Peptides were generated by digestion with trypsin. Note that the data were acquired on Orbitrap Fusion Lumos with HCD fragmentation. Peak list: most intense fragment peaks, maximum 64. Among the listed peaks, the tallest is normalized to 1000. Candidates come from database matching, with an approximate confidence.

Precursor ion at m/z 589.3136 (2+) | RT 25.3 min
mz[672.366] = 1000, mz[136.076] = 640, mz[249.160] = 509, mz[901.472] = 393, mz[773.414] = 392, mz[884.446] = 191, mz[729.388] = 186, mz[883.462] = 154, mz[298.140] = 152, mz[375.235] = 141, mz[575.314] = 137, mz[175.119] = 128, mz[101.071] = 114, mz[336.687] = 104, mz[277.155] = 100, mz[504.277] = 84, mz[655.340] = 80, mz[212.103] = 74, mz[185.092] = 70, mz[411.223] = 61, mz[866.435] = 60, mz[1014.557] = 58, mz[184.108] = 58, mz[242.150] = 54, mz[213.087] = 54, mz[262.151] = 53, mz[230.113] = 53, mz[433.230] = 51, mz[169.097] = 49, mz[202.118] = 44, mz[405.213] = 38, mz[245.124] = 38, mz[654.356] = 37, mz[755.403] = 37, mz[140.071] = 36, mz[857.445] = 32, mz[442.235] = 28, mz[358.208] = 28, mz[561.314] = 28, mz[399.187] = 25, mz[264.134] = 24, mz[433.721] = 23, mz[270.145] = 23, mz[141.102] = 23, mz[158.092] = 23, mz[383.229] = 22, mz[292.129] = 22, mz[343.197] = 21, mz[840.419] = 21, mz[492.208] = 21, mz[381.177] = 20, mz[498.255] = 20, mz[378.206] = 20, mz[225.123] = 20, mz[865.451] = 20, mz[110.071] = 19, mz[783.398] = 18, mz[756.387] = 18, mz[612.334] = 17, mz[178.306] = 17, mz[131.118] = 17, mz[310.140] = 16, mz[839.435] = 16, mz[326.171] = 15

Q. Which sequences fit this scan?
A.
  YLQTPAELSR: 99%

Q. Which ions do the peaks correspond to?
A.
ion	m/z
y1	175.119
y2	262.151
y3	375.235
y4	504.277
y5	575.314
y6	672.366
y6^2+	336.687
y7	773.414
y8	901.472
y9	1014.557
b2	277.155
b3	405.213
y1-17	158.092
y2-17	245.124
y3-17	358.208
y6-18	654.356
y6-17	655.340
y7-18	755.403
y7-17	756.387
y7-18^2+	378.206
y8-18	883.462
y8-17	884.446
y8-18^2+	442.235
a2	249.160
int PA-28	141.102
int PA	169.097
int QT-28	202.118
int QT-18	212.103
int QT	230.113
int LQ	242.150
int TPA	270.145
int PAE	298.140
int LQT	343.197
int TPAE	399.187
int PAEL	411.223
int PAELS	498.255
imm. Q	101.071
imm. Y	136.076